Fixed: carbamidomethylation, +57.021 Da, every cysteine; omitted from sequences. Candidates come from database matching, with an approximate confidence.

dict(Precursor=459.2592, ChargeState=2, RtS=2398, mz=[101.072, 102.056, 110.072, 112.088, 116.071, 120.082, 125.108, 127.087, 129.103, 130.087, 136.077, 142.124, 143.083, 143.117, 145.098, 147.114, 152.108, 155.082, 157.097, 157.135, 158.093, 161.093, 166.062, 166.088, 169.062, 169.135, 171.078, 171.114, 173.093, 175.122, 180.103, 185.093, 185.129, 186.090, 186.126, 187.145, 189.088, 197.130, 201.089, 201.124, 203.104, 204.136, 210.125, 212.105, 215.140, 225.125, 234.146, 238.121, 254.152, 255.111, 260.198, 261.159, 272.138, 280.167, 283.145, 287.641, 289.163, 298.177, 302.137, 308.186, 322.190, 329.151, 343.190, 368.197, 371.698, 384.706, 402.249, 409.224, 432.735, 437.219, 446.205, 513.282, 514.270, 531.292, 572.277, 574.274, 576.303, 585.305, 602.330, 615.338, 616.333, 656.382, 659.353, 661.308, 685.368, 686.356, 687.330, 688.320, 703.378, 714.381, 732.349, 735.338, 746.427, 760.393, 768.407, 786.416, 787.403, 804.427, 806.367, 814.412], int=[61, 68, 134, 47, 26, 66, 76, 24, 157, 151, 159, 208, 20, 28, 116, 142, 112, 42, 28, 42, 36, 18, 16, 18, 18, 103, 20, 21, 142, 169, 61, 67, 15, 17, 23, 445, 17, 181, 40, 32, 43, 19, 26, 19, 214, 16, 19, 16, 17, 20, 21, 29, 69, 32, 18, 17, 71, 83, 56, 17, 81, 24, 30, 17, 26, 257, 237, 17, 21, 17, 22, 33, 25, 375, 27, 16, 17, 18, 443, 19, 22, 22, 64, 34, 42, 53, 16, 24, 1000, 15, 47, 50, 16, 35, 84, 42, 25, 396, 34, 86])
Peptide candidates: {"LTTAELNR": "secure, 99%"}
PTMs: none
Molecular formula: C38H68N12O14
Monoisotopic mass: 916.4978 Da
Precursor mass error: +6.6 ppm
Share of listed intensity explained: 59%
Backbone bonds with an ion: 7 of 7
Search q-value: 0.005
Peaks accounted for: imm. E at 102.056 | imm. R-NH3 at 112.088 | TA-CO internal at 145.098 | TA-H2O internal at 155.082 | y1-NH3 at 158.093 | TA internal at 173.093 | y1 at 175.122 | TT-H2O internal at 185.093 | a2 at 187.145 | b2-H2O at 197.130 | AE internal at 201.089 | TT internal at 203.104 | b2 at 215.140 | y2-NH3 at 272.138 | y2 at 289.163 | b3-H2O at 298.177 | TAE internal at 302.137 | y6-H2O++ at 343.190 | y3 at 402.249 | y4-H2O at 513.282 | y4-NH3 at 514.270 | y4 at 531.292 | y5-NH3 at 585.305 | y5 at 602.330 | y6-H2O at 685.368 | y6-NH3 at 686.356 | y6 at 703.378 | y7-H2O at 786.416 | y7-NH3 at 787.403 | y7 at 804.427

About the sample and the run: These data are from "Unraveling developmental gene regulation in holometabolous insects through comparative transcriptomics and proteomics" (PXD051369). Derived from Bombyx mori. The enzyme used for digestion was trypsin. Note that the data were acquired on Orbitrap Exploris 480 with HCD fragmentation.